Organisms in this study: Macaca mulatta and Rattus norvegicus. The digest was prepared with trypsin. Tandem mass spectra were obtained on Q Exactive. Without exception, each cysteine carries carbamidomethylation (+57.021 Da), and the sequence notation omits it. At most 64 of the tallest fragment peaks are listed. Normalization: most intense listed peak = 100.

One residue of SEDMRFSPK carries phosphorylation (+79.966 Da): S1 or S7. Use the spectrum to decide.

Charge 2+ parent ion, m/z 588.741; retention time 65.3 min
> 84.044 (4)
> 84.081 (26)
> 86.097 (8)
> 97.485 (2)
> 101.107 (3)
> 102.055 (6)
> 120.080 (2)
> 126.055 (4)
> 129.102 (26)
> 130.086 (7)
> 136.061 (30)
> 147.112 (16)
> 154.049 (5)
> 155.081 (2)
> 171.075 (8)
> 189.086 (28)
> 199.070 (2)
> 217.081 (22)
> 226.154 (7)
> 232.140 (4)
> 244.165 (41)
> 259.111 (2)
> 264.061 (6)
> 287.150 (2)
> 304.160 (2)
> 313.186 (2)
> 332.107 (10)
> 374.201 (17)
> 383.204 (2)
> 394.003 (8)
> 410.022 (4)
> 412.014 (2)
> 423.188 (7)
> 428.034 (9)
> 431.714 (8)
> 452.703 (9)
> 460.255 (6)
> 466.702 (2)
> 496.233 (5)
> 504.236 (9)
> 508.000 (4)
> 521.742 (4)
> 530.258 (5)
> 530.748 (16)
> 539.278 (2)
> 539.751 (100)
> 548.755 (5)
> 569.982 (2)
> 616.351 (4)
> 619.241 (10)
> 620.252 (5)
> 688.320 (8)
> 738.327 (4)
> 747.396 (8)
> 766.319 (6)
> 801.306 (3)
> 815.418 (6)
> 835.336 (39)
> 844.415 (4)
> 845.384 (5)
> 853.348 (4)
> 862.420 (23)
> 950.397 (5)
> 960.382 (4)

Judged by b2 at 217.081, b3 at 332.107 and b5 at 619.241, the fit is to S7 and not to S1. Site: S7. Peptide: SEDMRFS[+79.9663]PK.

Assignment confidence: 0.99
Ions assigned: y1 (147.112); y2 (244.165); y6++ (423.188); b2 (217.081); b3 (332.107); b5 (619.241); b6 (766.319); y1-H2O (129.102); y1-NH3 (130.086); y2-H2O (226.154); y3-H3PO4 (313.186); y4-H3PO4 (460.255); y5-H3PO4 (616.351); y6-H3PO4 (747.396); y6-H3PO4++ (374.201); y7-H3PO4 (862.420); y7-H3PO4++ (431.714); y8-H3PO4++ (496.233); b2-H2O (199.070); b7-H3PO4 (835.336); b8-H3PO4++ (466.702); a2 (189.086); p-H3PO4++ (539.751); immonium E-H2O (84.044); immonium K-NH3 (84.081); immonium K (101.107); immonium E (102.055); immonium F (120.080)